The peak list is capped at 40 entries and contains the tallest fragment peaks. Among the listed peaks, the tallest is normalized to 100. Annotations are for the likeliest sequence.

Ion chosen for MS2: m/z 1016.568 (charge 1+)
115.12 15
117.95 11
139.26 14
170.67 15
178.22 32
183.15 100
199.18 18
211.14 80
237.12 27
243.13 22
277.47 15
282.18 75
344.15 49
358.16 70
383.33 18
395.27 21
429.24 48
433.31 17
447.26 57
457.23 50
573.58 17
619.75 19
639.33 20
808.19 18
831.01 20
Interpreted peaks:
ion	m/z
y(2)	237.12
b(2)	243.13
internal PLA	282.18
internal EDV	344.15
b(3)	358.16
a(4)	429.24
y(4)	447.26
b(4)	457.23
Call: LEDVLPLAF [0.99]
Formula: C49H77N9O14 | Share of listed intensity explained: 47% | Bonds covered: 5 of 8 | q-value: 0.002 | Protein: Heterochromatin protein 1-binding protein 3 (HP1BP3, Q5SSJ5) | Position in protein: 259-267 | Precursor neutral mass: 1015.561 Da

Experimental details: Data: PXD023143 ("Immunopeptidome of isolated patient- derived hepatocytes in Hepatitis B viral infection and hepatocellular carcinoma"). Sample from Homo sapiens. Take into account that no protease digestion was applied to these peptides. The peptide ions were fragmented by HCD; the mass spectrometer was Orbitrap Fusion Lumos.